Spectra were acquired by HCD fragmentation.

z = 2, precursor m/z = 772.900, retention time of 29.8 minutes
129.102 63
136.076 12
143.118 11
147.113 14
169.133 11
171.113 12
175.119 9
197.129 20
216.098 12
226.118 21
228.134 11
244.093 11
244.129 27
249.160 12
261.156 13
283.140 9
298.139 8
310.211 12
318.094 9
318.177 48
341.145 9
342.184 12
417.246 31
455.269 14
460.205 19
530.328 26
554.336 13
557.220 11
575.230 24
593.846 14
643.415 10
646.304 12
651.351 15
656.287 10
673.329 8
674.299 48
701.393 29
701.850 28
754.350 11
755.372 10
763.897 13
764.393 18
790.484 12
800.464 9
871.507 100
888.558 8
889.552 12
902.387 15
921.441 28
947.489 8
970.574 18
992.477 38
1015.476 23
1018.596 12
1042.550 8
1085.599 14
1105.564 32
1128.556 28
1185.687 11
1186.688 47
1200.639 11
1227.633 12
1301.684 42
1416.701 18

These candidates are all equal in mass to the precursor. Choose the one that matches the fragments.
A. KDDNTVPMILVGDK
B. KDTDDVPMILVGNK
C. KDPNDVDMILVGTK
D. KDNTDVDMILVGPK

Pick B, KDTDDVPMILVGNK.

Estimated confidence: 99%
Peak labels:
129.102,y1-H2O
147.113,y1
169.133,VP-CO internal
197.129,VP internal
226.118,b2-H2O
244.129,b2
261.156,y2
318.177,y3
342.184,PMI internal
417.246,y4
455.269,PMIL internal
460.205,b4
530.328,y5
554.336,PMILV internal
557.220,b5-H2O
575.230,b5
643.415,y6
646.304,a6
656.287,b6-H2O
674.299,b6
763.897,prec-H2O²⁺
764.393,prec-NH3²⁺
871.507,y8
902.387,b8
970.574,y9
1015.476,b9
1085.599,y10
1128.556,b10
1200.639,y11
1227.633,b11
1301.684,y12
1416.701,y13
Probable second peptide in the scan: NEPVLAFTQGSPER (2+), giving y1 175.119, b2 244.093, b3 341.145, y6 673.329, y8 921.441, y9 992.477, y10 1105.564